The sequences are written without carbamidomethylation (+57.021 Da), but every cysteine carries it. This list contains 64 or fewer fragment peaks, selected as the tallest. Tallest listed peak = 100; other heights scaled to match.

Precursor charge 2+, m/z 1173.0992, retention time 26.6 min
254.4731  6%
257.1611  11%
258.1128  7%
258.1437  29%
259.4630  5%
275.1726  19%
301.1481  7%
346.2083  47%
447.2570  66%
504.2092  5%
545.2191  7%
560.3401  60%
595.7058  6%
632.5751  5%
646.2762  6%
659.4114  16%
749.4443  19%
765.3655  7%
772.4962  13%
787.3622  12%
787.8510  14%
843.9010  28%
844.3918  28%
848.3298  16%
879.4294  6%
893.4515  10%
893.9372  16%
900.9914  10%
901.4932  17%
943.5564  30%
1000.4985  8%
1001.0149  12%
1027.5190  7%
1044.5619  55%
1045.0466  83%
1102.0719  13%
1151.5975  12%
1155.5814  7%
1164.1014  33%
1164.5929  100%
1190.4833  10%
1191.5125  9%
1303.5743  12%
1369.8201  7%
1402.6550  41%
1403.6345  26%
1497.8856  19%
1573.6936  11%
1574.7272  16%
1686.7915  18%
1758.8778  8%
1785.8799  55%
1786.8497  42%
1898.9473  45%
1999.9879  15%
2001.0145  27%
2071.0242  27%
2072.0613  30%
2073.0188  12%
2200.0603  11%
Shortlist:
#1 AADASETSDEGRLVGNLVLTAQK | 98%
Molecular formula: C97H165N29O38; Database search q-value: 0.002; From protein: OB-fold nucleic acid binding domain protein (MXAN_2808, Q1D8J8); Protein positions: 246-268; Species: Myxococcus xanthus; Order not fixed by the main ion series: A4-E6, S8-D9, E10-R12, G15-N16, Q22-K23
Identified fragments: {"y2-H2O": 257.1611, "b3": 258.1128, "y2-NH3": 258.1437, "y2": 275.1726, "y3": 346.2083, "y4": 447.2570, "b6": 545.2191, "y5": 560.3401, "b7": 646.2762, "y6": 659.4114, "y14++": 749.4443, "y7": 772.4962, "b16++": 787.3622, "b17++": 843.9010, "b9": 848.3298, "b18++": 893.4515, "y17++": 900.9914, "y17++ iso1": 901.4932, "y9": 943.5564, "b20++": 1000.4985, "b21-NH3++": 1027.5190, "y20++": 1044.5619, "y21++": 1102.0719, "precursor-H2O++": 1164.1014, "precursor-NH3++": 1164.5929, "b12": 1190.4833, "b13": 1303.5743, "b14": 1402.6550, "y14": 1497.8856, "b16": 1573.6936, "b17": 1686.7915, "b18": 1785.8799, "b19": 1898.9473, "b20": 1999.9879, "b21": 2071.0242}

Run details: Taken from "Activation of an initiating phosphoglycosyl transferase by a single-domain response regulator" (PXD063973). The sample was prepared from Myxococcus xanthus DK 1622. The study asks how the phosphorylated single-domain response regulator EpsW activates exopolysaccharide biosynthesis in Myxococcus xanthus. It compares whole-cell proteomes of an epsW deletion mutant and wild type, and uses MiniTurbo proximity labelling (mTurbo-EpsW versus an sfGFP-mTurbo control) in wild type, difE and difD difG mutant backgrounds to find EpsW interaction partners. The sample: strain: DK1622 background; material: cells. Proteins were digested with trypsin. The instrument in this experiment was Orbitrap Exploris 480; ions were fragmented by HCD.